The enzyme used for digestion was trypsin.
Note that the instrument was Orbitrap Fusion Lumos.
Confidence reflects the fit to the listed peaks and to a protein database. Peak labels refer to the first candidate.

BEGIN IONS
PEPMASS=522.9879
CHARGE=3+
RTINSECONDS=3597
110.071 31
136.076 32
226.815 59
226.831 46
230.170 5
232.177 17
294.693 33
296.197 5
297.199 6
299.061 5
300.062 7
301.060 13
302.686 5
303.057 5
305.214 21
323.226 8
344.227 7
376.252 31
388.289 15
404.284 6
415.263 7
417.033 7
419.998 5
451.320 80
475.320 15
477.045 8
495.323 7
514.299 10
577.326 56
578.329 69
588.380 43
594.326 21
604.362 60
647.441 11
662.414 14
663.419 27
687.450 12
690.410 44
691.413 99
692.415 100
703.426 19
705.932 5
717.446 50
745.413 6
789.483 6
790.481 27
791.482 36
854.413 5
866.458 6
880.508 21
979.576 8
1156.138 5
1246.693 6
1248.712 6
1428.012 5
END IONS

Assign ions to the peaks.
y1 451.32; y2 588.38; y2^2 294.69; y3 687.45; y3^2 344.23; b1 376.25; b2 475.32; b3 604.36; b4 717.45; b5 880.51; b6 979.58; immonium H 110.07; immonium Y 136.08; cleaved tag 305.21

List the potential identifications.
[+304.2071]-AVELYVHK[+304.2071]
Match probability: 0.99
Other contenders: none in contention

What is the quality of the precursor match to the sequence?
The m/z calculates to 522.9882, so the error is -0.5 ppm.

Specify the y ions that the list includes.
y1, y2 and y3.

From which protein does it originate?
Lipoprotein (Bd1205, Q6MNN9), residues 77 to 84.